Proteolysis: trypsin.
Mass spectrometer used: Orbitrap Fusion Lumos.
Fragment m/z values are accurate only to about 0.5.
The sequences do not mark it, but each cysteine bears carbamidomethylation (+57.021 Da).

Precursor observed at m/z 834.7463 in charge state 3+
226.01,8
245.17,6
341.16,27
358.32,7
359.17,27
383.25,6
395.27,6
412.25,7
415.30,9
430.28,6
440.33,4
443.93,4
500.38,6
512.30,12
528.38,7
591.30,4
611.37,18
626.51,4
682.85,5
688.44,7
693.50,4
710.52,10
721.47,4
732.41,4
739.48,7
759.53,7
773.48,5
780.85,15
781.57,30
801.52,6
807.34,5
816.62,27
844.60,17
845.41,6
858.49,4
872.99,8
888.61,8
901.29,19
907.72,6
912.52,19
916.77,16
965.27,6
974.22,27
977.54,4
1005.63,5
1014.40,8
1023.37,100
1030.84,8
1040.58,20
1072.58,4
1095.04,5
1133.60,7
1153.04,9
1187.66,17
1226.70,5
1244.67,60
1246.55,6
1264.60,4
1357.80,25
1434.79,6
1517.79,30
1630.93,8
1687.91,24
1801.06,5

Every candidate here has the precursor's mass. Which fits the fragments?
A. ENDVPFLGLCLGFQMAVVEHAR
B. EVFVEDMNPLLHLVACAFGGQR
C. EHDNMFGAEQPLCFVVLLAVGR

A, sequence ENDVPFLGLCLGFQMAVVEHAR. A count of matched b and y ions gives 21 for A, 3 for B and 3 for C.

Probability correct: 99%
Interpreted peaks: 341.16 = b3-H2O; 359.17 = b3; 383.25 = y3; 430.28 = a4; 440.33 = b4-H2O; 512.30 = y4; 611.37 = y5; 693.50 = y6-NH3; 710.52 = y6; 759.53 = y13++; 781.57 = y7; 844.60 = y15++; 901.29 = y16++; 912.52 = y8; 1014.40 = y18-H2O++ or y18-NH3++; 1023.37 = y18++; 1040.58 = y9; 1072.58 = y19++; 1187.66 = y10; 1226.70 = y11-H2O; 1244.67 = y11; 1357.80 = y12; 1517.79 = y13; 1630.93 = y14; 1687.91 = y15; 1801.06 = y16